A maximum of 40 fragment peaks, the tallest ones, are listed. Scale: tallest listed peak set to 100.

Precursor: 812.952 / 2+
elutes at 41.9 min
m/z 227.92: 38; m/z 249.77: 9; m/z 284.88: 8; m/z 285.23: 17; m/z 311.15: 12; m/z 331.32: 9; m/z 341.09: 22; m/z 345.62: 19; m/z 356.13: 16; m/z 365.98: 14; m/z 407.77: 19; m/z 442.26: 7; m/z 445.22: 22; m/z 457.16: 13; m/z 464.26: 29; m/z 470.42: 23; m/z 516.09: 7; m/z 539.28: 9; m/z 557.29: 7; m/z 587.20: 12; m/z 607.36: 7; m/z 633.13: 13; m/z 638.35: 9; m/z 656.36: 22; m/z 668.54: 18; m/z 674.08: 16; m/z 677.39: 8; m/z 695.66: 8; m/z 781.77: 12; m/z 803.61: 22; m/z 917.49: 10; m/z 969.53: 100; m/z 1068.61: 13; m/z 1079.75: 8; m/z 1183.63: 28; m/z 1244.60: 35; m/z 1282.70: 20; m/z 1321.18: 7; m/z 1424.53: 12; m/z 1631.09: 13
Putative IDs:
1) TGAIVDVPVGEQ[Deamidated]ILGR | moderate, 80%
2) none of these | very low, 20%
Measured neutral mass: 1623.889 Da
Identified fragments: 969.53 y9 | 1068.61 y10 | 1183.63 y11 | 1282.70 y12 | 442.26 b5 | 557.29 b6 | 656.36 b7 | 539.28 b6-18 | 638.35 b7-18

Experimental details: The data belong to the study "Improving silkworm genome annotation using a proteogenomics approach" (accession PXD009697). Sample species: Bombyx mori. The protease used was trypsin. For these measurements the instrument was LTQ Orbitrap.